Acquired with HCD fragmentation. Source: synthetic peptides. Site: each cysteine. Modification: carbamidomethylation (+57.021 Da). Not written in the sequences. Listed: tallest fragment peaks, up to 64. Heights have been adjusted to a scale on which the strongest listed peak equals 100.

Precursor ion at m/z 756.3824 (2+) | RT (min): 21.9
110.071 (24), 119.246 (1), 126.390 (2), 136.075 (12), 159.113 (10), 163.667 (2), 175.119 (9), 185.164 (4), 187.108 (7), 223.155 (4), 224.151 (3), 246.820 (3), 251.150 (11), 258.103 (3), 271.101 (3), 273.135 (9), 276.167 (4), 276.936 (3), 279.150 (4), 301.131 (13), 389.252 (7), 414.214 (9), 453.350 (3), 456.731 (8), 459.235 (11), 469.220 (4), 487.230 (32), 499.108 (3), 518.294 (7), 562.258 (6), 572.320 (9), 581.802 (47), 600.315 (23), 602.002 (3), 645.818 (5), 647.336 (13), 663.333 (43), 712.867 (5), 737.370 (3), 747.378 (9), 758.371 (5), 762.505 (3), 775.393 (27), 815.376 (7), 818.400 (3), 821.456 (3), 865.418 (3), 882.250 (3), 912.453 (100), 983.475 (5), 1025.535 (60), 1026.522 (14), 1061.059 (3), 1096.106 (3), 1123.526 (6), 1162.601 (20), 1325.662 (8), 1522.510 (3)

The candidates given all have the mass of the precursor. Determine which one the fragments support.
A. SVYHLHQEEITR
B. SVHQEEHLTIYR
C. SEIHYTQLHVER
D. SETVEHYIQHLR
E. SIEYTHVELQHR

A: SVYHLHQEEITR. b and y ions matched in the spectrum: 20 for A, 5 for B, 2 for C, 2 for D and 2 for E.

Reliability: firm
Ion assignments: 175.12 y1, 276.17 y2, 389.25 y3, 518.29 y4, 647.34 y5, 775.39 y6, 912.45 y7, 456.73 y7^2, 1025.54 y8, 1162.60 y9, 581.80 y9^2, 1325.66 y10, 663.33 y10^2, 712.87 y11^2, 187.11 b2, 487.23 b4, 600.32 b5, 737.37 b6, 1123.53 b9, 562.26 b9^2, 758.37 y6-17, 469.22 b4-18, 159.11 a2, 459.24 a4, 572.32 a5, 747.38 prec-18^2, 223.16 internal HL-28, 251.15 internal HL, 273.14 internal YH-28, 301.13 internal YH, 414.21 internal YHL, 110.07 imm(H), 136.08 imm(Y)